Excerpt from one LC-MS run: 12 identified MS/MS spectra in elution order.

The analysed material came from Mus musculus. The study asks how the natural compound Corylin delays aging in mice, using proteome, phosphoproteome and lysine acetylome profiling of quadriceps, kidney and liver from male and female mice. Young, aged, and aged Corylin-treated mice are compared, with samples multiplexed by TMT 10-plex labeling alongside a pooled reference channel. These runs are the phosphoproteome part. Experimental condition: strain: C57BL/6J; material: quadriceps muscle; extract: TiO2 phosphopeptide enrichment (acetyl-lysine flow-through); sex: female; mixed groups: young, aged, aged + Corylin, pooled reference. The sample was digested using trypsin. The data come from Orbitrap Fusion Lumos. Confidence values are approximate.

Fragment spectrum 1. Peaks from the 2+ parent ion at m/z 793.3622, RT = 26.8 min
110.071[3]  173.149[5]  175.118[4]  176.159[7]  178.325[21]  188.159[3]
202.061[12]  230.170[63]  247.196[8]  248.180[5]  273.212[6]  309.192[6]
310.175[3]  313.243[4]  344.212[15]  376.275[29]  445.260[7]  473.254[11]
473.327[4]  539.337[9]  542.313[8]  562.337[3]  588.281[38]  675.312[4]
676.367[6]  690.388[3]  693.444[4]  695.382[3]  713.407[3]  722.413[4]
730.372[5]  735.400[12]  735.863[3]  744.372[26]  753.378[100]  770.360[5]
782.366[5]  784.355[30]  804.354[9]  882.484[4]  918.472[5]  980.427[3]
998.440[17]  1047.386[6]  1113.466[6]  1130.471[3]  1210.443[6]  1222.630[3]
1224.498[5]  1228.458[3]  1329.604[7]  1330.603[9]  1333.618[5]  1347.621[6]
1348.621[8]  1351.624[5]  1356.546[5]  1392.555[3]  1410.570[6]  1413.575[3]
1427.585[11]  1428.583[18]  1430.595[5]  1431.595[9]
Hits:
1. [TMT6plex]-NEDSEY[Phospho]YK[TMT6plex], firm, 99%
Share of listed intensity explained: 44%; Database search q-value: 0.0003
Labelled peaks:
m/z 230.170: intact tag
m/z 344.212: b_1
m/z 376.275: y_1
m/z 445.260: a_2
m/z 473.254: b_2
m/z 539.337: y_2
m/z 588.281: b_3
m/z 675.312: b_4
m/z 744.372: precursor-98(2+)
m/z 782.366: y_3
m/z 784.355: precursor-18(2+)
m/z 804.354: b_5
m/z 980.427: y_5-18
m/z 998.440: y_5
m/z 1047.386: b_6
m/z 1113.466: y_6
m/z 1210.443: b_7
m/z 1224.498: y_7-18

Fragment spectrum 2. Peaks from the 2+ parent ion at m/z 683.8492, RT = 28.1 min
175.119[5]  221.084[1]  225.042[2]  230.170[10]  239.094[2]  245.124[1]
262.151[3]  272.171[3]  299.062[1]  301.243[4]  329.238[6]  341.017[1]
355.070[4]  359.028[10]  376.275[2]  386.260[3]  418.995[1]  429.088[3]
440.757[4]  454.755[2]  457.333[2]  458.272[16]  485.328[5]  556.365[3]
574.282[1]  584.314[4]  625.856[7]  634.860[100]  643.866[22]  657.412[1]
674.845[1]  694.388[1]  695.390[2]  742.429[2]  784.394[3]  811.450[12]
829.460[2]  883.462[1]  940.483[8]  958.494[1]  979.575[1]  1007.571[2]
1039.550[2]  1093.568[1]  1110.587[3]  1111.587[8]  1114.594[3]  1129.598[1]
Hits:
1. [TMT6plex]-VGVAEGS[Phospho]PVSR, firm, 99%
Share of listed intensity explained: 67%; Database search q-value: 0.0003
Labelled peaks:
m/z 175.119: y_1
m/z 230.170: intact tag
m/z 245.124: y_2-17
m/z 262.151: y_2
m/z 301.243: a_1
m/z 329.238: b_1
m/z 386.260: b_2
m/z 457.333: a_3
m/z 458.272: y_4
m/z 485.328: b_3
m/z 556.365: b_4
m/z 584.314: y_6-98
m/z 634.860: precursor-98(2+)
m/z 674.845: precursor-18(2+)
m/z 742.429: b_6
m/z 784.394: y_8-98
m/z 811.450: b_7-98
m/z 883.462: y_9-98
m/z 940.483: y_10-98
m/z 1007.571: b_9-98

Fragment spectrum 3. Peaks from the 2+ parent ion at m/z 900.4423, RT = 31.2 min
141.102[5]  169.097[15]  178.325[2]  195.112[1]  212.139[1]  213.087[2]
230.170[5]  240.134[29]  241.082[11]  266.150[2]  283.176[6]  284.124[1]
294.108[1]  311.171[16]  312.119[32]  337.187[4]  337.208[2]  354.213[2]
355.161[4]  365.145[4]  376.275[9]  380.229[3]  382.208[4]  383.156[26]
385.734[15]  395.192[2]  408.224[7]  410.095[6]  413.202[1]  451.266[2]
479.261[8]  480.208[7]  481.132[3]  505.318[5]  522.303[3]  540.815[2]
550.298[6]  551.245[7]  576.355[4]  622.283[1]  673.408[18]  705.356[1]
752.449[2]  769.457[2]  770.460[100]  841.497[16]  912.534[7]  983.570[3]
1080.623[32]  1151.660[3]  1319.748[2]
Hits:
1. [Acetyl]-S[Phospho]EAAPAAPAAAPPAEK[TMT6plex], firm, 99%
Share of listed intensity explained: 86%; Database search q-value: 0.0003
Labelled peaks:
m/z 141.102: internal AP-28
m/z 169.097: internal AP
m/z 195.112: internal PP
m/z 230.170: intact tag
m/z 240.134: internal AAP
m/z 241.082: b_2-98
m/z 266.150: internal APP
m/z 311.171: internal AAPA
m/z 312.119: b_3-98
m/z 337.187: internal PAAP
m/z 376.275: y_1
m/z 383.156: b_4-98
m/z 395.192: internal PPAE
m/z 408.224: internal PAAPA
m/z 410.095: b_3
m/z 479.261: internal PAAPAA
m/z 480.208: b_5-98
m/z 481.132: b_4
m/z 505.318: y_2
m/z 540.815: y_9(2+)
m/z 551.245: b_6-98
m/z 576.355: y_3
m/z 622.283: b_7-98
m/z 673.408: y_4
m/z 752.449: y_5-18
m/z 770.460: y_5
m/z 841.497: y_6
m/z 912.534: y_7
m/z 983.570: y_8
m/z 1080.623: y_9
m/z 1151.660: y_10
m/z 1319.748: y_12

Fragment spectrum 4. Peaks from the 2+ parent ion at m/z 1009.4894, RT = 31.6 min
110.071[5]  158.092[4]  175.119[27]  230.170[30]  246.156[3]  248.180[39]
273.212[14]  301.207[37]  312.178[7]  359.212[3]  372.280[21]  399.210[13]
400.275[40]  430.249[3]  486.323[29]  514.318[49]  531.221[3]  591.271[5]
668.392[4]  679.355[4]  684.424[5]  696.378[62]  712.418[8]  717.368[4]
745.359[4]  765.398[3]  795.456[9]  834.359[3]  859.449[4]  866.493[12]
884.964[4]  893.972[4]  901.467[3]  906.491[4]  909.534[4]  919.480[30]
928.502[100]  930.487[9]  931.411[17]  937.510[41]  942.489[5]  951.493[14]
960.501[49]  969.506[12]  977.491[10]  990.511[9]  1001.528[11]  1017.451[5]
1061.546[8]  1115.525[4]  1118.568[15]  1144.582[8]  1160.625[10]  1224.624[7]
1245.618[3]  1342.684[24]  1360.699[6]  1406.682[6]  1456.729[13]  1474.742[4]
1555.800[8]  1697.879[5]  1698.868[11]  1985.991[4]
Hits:
1. [TMT6plex]-AVNPTM[Oxidation]AAPGS[Phospho]PSLSHR, firm, 99%
Share of listed intensity explained: 57%; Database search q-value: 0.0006
Labelled peaks:
m/z 110.071: imm. H
m/z 158.092: y_1-17
m/z 175.119: y_1
m/z 230.170: intact tag
m/z 273.212: a_1
m/z 301.207: b_1
m/z 312.178: y_2
m/z 372.280: a_2
m/z 399.210: y_3
m/z 400.275: b_2
m/z 486.323: a_3
m/z 514.318: b_3
m/z 679.355: y_6-17
m/z 684.424: a_5
m/z 696.378: y_6
m/z 712.418: b_5
m/z 765.398: y_7-98
m/z 795.456: b_6-64
m/z 859.449: b_6
m/z 866.493: b_7-64
m/z 919.480: y_9-98
m/z 930.487: b_7
m/z 960.501: precursor-98(2+)
m/z 977.491: precursor-64(2+)
m/z 990.511: y_10-98
m/z 1001.528: b_8
m/z 1017.451: y_9
m/z 1061.546: y_11-98
m/z 1224.624: b_11-98
m/z 1406.682: y_14-98

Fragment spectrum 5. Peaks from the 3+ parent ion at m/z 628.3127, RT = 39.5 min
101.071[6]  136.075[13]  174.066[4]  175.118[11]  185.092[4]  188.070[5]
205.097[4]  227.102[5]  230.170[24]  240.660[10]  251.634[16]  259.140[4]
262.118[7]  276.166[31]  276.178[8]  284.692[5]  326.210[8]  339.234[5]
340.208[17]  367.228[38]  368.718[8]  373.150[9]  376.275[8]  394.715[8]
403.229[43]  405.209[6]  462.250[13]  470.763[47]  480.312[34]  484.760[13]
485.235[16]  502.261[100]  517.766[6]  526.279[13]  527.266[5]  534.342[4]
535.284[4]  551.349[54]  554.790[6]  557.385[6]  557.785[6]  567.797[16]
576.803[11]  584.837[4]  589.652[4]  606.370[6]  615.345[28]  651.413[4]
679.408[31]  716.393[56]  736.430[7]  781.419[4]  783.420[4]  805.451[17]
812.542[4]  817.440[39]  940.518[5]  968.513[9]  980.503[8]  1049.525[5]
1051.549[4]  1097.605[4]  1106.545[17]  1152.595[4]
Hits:
1. [TMT6plex]-HLAQGS[Phospho]YTTLPETR, firm, 99%
Share of listed intensity explained: 74%; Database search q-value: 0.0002
Labelled peaks:
m/z 101.071: imm. Q
m/z 136.075: imm. Y
m/z 175.118: y_1
m/z 227.102: internal PE
m/z 230.170: intact tag
m/z 240.660: b_2(2+)
m/z 251.634: y_4(2+)
m/z 259.140: y_2-17
m/z 276.166: y_2
m/z 276.178: b_3(2+)
m/z 339.234: a_1
m/z 340.208: b_4(2+)
m/z 367.228: b_1
m/z 368.718: b_5(2+)
m/z 403.229: b_6-98(2+)
m/z 405.209: y_3
m/z 480.312: b_2
m/z 484.760: b_7-98(2+)
m/z 485.235: y_4-17
m/z 502.261: y_4
m/z 535.284: b_8-98(2+)
m/z 551.349: b_3
m/z 615.345: y_5
m/z 651.413: a_4
m/z 679.408: b_4
m/z 716.393: y_6
m/z 736.430: b_5
m/z 805.451: b_6-98
m/z 817.440: y_7
m/z 968.513: b_7-98
m/z 980.503: y_8
m/z 1049.525: y_9-98
m/z 1106.545: y_10-98

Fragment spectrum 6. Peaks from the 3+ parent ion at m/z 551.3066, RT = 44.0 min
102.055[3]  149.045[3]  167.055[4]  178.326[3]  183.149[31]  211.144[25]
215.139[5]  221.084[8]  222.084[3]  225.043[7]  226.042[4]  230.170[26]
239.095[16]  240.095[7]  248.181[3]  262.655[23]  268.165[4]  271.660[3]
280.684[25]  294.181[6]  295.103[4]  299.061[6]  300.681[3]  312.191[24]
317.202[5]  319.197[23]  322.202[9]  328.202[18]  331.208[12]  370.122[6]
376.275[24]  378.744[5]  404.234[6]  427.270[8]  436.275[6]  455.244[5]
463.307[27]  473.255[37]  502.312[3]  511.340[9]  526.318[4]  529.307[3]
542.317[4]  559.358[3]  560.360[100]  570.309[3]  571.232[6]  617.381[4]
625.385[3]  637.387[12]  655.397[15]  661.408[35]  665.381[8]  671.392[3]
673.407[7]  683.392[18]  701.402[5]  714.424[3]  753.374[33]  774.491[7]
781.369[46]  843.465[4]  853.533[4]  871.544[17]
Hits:
1. [TMT6plex]-SSS[Phospho]PIPLTPSK[TMT6plex], firm, 98%
Share of listed intensity explained: 69%; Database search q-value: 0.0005
Labelled peaks:
m/z 183.149: internal PI-28
m/z 211.144: internal PI
m/z 215.139: internal LT
m/z 230.170: intact tag
m/z 280.684: y_3(2+)
m/z 294.181: internal PLT-18
m/z 312.191: internal PLT
m/z 317.202: b_1
m/z 322.202: y_4-18(2+)
m/z 331.208: y_4(2+)
m/z 376.275: y_1
m/z 378.744: y_5-18(2+)
m/z 404.234: b_2
m/z 427.270: y_6-18(2+)
m/z 436.275: y_6(2+)
m/z 463.307: y_2
m/z 473.255: b_3-98
m/z 560.360: y_3
m/z 570.309: b_4-98
m/z 571.232: b_3
m/z 661.408: y_4
m/z 683.392: b_5-98
m/z 753.374: a_5
m/z 774.491: y_5
m/z 781.369: b_5
m/z 853.533: y_6-18
m/z 871.544: y_6

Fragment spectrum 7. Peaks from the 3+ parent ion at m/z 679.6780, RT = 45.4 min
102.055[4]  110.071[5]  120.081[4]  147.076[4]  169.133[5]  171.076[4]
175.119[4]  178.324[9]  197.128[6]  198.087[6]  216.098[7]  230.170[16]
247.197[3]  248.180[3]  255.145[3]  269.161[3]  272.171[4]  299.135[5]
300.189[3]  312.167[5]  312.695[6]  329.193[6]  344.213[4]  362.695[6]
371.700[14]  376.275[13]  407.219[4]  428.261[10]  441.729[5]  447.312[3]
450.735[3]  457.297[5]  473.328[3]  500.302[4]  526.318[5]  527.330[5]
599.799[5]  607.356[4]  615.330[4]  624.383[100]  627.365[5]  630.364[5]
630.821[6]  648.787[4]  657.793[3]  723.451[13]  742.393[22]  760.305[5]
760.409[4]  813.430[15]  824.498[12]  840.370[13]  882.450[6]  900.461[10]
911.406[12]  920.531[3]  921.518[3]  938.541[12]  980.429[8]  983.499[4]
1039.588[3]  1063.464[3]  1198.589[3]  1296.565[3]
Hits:
1. [TMT6plex]-NLS[Phospho]TDASTNTVPVVGPR, good, 90%
2. [TMT6plex]-NLST[Phospho]DASTNTVPVVGPR, speculative, 10%
Share of listed intensity explained: 69%; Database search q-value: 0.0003
Labelled peaks (first sequence):
m/z 169.133: internal VP-28
m/z 175.119: y_1
m/z 197.128: internal VP
m/z 198.087: internal TN-18
m/z 216.098: internal TN
m/z 230.170: intact tag
m/z 255.145: y_2-17
m/z 272.171: y_2
m/z 312.167: y_3-17
m/z 312.695: y_6(2+)
m/z 329.193: y_3
m/z 344.213: b_1
m/z 428.261: y_4
m/z 457.297: b_2
m/z 526.318: b_3-98
m/z 527.330: y_5
m/z 607.356: y_6-17
m/z 624.383: y_6
m/z 627.365: b_4-98
m/z 723.451: y_7
m/z 742.393: b_5-98
m/z 813.430: b_6-98
m/z 824.498: y_8
m/z 840.370: b_5
m/z 900.461: b_7-98
m/z 911.406: b_6
m/z 920.531: y_9-18
m/z 921.518: y_9-17
m/z 938.541: y_9
m/z 980.429: b_7-18
m/z 1039.588: y_10
m/z 1296.565: b_10-18

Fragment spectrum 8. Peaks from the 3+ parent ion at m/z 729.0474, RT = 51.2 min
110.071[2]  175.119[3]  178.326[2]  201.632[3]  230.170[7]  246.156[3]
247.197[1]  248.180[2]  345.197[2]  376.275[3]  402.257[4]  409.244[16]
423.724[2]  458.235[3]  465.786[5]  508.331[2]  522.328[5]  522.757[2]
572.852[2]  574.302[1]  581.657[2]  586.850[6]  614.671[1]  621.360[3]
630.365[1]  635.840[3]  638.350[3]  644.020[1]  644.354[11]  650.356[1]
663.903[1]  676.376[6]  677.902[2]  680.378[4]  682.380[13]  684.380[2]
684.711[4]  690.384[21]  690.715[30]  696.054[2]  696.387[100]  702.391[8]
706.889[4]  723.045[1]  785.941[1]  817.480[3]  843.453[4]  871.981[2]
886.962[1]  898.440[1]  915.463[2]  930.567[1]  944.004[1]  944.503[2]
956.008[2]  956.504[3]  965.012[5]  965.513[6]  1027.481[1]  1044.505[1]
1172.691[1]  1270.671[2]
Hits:
1. [TMT6plex]-DK[TMT6plex]DLIES[Phospho]LSEDRAR, good, 90%
2. [TMT6plex]-DK[TMT6plex]DLIESLS[Phospho]EDRAR, speculative, 5%
Share of listed intensity explained: 56%; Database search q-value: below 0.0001
Labelled peaks (first sequence):
m/z 175.119: y_1
m/z 201.632: y_3(2+)
m/z 230.170: intact tag
m/z 246.156: y_2
m/z 345.197: b_1
m/z 402.257: y_3
m/z 409.244: b_3(2+)
m/z 423.724: y_7(2+)
m/z 458.235: y_8-98(2+)
m/z 465.786: b_4(2+)
m/z 522.328: b_5(2+)
m/z 522.757: y_9-98(2+)
m/z 586.850: b_6(2+)
m/z 621.360: b_7-98(2+)
m/z 635.840: y_11-98(2+)
m/z 677.902: b_8-98(2+)
m/z 696.387: precursor-98(3+)
m/z 723.045: precursor-18(3+)
m/z 785.941: b_10-98(2+)
m/z 817.480: b_3
m/z 843.453: b_11-98(2+)
m/z 871.981: y_13-98(2+)
m/z 915.463: y_8-98
m/z 930.567: b_4
m/z 1044.505: y_9-98
m/z 1172.691: b_6
m/z 1270.671: y_11-98

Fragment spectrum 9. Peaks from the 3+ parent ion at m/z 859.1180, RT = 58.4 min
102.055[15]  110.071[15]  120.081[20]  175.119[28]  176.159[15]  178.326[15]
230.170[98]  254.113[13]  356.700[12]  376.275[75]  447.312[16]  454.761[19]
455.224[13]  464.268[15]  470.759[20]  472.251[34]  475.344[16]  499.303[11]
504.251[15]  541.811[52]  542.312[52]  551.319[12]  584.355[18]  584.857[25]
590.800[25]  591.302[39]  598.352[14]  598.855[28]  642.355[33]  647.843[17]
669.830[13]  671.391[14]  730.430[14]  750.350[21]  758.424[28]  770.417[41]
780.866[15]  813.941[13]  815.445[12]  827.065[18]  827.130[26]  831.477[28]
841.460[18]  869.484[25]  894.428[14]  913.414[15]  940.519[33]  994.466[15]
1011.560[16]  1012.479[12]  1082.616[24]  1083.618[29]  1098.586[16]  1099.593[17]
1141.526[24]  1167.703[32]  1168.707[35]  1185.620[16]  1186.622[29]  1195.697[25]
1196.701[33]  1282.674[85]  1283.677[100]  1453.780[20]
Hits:
1. [TMT6plex]-S[Phospho]RQELTVGLPSSAAVQGLPAER, good, 85%
2. [TMT6plex]-SRQELT[Phospho]VGLPSSAAVQGLPAER, speculative, 15%
Share of listed intensity explained: 52%; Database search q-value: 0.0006
Labelled peaks (first sequence):
m/z 102.055: imm. E
m/z 175.119: y_1
m/z 230.170: intact tag
m/z 356.700: b_4-98(2+)
m/z 455.224: y_4-17
m/z 470.759: y_9(2+)
m/z 472.251: y_4
m/z 541.811: b_8-98(2+)
m/z 542.312: b_8-98(2+) M+1
m/z 590.800: b_8(2+)
m/z 598.352: b_9-98(2+)
m/z 642.355: y_6
m/z 770.417: y_7
m/z 869.484: y_8
m/z 940.519: y_9
m/z 1011.560: y_10
m/z 1082.616: b_8-98
m/z 1083.618: b_8-98 M+1
m/z 1098.586: y_11
m/z 1099.593: y_11 M+1
m/z 1185.620: y_12
m/z 1195.697: b_9-98
m/z 1196.701: b_9-98 M+1
m/z 1282.674: y_13
m/z 1283.677: y_13 M+1

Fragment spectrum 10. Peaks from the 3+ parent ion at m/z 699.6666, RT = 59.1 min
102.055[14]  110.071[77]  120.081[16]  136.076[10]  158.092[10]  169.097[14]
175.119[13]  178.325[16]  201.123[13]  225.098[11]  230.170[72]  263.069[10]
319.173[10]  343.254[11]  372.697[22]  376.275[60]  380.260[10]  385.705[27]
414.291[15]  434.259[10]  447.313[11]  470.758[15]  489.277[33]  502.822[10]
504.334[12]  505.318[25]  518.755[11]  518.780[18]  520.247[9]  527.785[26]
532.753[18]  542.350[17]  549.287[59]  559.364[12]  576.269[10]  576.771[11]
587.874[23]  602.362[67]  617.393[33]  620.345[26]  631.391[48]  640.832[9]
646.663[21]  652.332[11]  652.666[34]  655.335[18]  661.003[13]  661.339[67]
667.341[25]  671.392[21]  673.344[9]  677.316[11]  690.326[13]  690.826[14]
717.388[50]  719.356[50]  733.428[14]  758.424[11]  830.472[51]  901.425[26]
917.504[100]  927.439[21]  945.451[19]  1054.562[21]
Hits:
1. [TMT6plex]-GFDTS[Phospho]PEHSLDLGISGR, good, 85%
2. [TMT6plex]-GFDT[Phospho]SPEHSLDLGISGR, speculative, 15%
Share of listed intensity explained: 48%
Labelled peaks (first sequence):
m/z 102.055: imm. E
m/z 110.071: imm. H
m/z 120.081: imm. F
m/z 158.092: y_1-17
m/z 175.119: y_1
m/z 201.123: internal SL
m/z 225.098: internal HS
m/z 230.170: intact tag
m/z 319.173: y_3
m/z 434.259: b_2
m/z 489.277: y_5
m/z 518.780: y_10-18(2+)
m/z 527.785: y_10(2+)
m/z 549.287: b_3
m/z 602.362: y_6
m/z 640.832: y_12(2+)
m/z 717.388: y_7
m/z 719.356: b_5-98
m/z 830.472: y_8
m/z 917.504: y_9
m/z 945.451: b_7-98
m/z 1054.562: y_10

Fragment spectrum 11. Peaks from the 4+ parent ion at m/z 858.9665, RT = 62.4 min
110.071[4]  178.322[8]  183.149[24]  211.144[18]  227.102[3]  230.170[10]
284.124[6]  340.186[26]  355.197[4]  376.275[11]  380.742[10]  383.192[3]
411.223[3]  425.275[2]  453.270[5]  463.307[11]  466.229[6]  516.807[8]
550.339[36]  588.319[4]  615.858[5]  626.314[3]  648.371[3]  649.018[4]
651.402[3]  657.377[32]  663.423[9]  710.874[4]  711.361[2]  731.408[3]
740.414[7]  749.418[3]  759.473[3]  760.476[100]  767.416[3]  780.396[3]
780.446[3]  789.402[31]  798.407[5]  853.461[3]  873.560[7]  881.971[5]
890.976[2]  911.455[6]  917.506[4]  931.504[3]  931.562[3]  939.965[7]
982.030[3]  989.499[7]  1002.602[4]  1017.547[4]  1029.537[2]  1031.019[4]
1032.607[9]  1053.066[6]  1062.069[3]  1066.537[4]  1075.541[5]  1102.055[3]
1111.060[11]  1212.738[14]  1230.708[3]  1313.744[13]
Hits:
1. [TMT6plex]-AGSK[TMT6plex]ETPTT[Phospho]PSPEGVTAAPLEIPISSK[TMT6plex], good, 90%
2. [TMT6plex]-AGSK[TMT6plex]ETPTTPS[Phospho]PEGVTAAPLEIPISSK[TMT6plex], speculative, 5%
Share of listed intensity explained: 82%; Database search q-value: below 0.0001
Labelled peaks (first sequence):
m/z 183.149: internal PL-28
m/z 211.144: internal PL
m/z 227.102: internal PE
m/z 230.170: intact tag
m/z 284.124: internal PEG
m/z 340.186: internal PLE
m/z 376.275: y_1
m/z 380.742: y_5(2+)
m/z 383.192: internal PEGV
m/z 411.223: internal APLE
m/z 453.270: internal PLEI
m/z 463.307: y_2
m/z 516.807: b_6(2+)
m/z 550.339: y_3
m/z 615.858: b_8(2+)
m/z 657.377: b_9-98(2+)
m/z 663.423: y_4
m/z 749.418: b_11-98(2+)
m/z 760.476: y_5
m/z 789.402: b_11-18(2+)
m/z 798.407: b_11(2+)
m/z 873.560: y_6
m/z 890.976: b_14-98(2+)
m/z 911.455: b_13(2+)
m/z 931.562: b_5
m/z 939.965: b_14(2+)
m/z 989.499: b_15(2+)
m/z 1002.602: y_7
m/z 1031.019: b_16-18(2+)
m/z 1032.607: b_6
m/z 1062.069: b_18-98(2+)
m/z 1066.537: b_17-18(2+)
m/z 1075.541: b_17(2+)
m/z 1111.060: b_18(2+)
m/z 1212.738: y_9
m/z 1230.708: b_8
m/z 1313.744: b_9-98

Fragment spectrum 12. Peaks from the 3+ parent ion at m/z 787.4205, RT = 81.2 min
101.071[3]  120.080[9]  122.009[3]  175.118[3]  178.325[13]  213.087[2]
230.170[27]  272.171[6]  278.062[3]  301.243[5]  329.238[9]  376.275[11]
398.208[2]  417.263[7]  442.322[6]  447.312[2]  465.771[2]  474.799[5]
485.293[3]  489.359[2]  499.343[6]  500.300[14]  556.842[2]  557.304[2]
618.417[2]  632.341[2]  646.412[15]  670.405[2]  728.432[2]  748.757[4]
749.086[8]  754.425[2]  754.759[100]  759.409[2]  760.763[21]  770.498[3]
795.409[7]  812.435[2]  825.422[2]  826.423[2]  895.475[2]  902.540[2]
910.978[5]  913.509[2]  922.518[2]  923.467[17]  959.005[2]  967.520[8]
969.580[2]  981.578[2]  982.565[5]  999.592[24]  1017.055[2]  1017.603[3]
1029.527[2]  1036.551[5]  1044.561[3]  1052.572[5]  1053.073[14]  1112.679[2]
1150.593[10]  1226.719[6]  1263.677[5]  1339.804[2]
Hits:
1. [TMT6plex]-VLGFC[Methylthio]QLNLPS[Phospho]GK[TMT6plex]FPR, firm, 99%
Share of listed intensity explained: 70%; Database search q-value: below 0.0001
Labelled peaks:
m/z 101.071: imm. Q
m/z 120.080: imm. F
m/z 175.118: y_1
m/z 230.170: intact tag
m/z 272.171: y_2
m/z 278.062: internal C[Methylthio]Q
m/z 301.243: a_1
m/z 329.238: b_1
m/z 417.263: y_5(2+)
m/z 442.322: b_2
m/z 499.343: b_3
m/z 500.300: y_7-98(2+)
m/z 556.842: y_8-98(2+)
m/z 618.417: a_4
m/z 646.412: b_4
m/z 670.405: y_10-98(2+)
m/z 754.759: precursor-98(3+)
m/z 795.409: b_5
m/z 895.475: a_6
m/z 902.540: y_6-98
m/z 910.978: y_14-98(2+)
m/z 922.518: b_13-98(2+)
m/z 923.467: b_6
m/z 967.520: y_15-98(2+)
m/z 999.592: y_7-98
m/z 1036.551: b_7
m/z 1112.679: y_8-98
m/z 1150.593: b_8
m/z 1226.719: y_9-98
m/z 1263.677: b_9
m/z 1339.804: y_10-98